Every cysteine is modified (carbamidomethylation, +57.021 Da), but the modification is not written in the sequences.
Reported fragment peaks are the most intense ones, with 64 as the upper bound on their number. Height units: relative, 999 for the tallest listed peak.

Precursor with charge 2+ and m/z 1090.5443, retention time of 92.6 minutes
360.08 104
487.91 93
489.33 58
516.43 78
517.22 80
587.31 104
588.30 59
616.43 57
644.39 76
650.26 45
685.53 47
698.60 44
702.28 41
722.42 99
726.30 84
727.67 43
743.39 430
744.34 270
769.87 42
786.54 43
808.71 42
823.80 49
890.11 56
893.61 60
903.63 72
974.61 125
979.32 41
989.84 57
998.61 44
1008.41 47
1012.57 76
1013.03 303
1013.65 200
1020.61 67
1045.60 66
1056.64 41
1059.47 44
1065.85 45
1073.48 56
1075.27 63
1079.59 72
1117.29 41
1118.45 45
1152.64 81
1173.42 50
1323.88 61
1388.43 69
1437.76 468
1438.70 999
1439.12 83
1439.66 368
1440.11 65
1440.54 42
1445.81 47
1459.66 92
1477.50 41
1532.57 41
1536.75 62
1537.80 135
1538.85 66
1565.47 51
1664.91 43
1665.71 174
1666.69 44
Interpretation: GVPYVQVPTSSTAMIDSSVGGK
Confidence in the match: 90%
Next best: nothing close
Modifications: none; Calculated monoisotopic mass: 2179.0831 Da; Precursor error: -4.1 ppm; Share of listed intensity explained: 28%; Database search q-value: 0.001; Protein: 3-dehydroquinate synthase (AB1Y20_023263, A0AB34JDK8); Observed mass: 2179.074 Da; Order not shown by the fragments: G1-V2, P3-V5, P8-S10, S11-A13, M14-S18, V19-K22
Annotated peaks:
360.08 104 y4
487.91 93 none
489.33 58 none
516.43 78 none
517.22 80 y6-NH3
587.31 104 none
588.30 59 none
616.43 57 a6
644.39 76 b6
650.26 45 none
685.53 47 none
698.60 44 none
702.28 41 none
722.42 99 none
726.30 84 b7-NH3
727.67 43 none
743.39 430 b7
744.34 270 b7 isotope
769.87 42 none
786.54 43 none
808.71 42 none
823.80 49 none
890.11 56 none
893.61 60 y9
903.63 72 none
974.61 125 none
979.32 41 none
989.84 57 none
998.61 44 none
1008.41 47 none
1012.57 76 y20²⁺
1013.03 303 none
1013.65 200 none
1020.61 67 none
1045.60 66 none
1056.64 41 none
1059.47 44 none
1065.85 45 none
1073.48 56 none
1075.27 63 none
1079.59 72 none
1117.29 41 none
1118.45 45 none
1152.64 81 y12
1173.42 50 none
1323.88 61 none
1388.43 69 none
1437.76 468 y15
1438.70 999 none
1439.12 83 none
1439.66 368 none
1440.11 65 none
1440.54 42 none
1445.81 47 none
1459.66 92 none
1477.50 41 none
1532.57 41 none
1536.75 62 y16
1537.80 135 none
1538.85 66 none
1565.47 51 none
1664.91 43 y17
1665.71 174 none
1666.69 44 none

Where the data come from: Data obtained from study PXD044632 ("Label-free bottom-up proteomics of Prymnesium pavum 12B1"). The material is from Prymnesium parvum. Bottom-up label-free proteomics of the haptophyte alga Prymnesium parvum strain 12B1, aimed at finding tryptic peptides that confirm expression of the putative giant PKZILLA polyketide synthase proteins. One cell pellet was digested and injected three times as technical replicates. Sample conditions: strain: 12B1; material: lyophilized cell pellet; extract: tryptic peptides (urea/SDS lysate). The digesting enzyme was trypsin. MS instrument: Orbitrap Fusion | fragmentation: CID. Expect fragment mass errors of up to 0.5 m/z.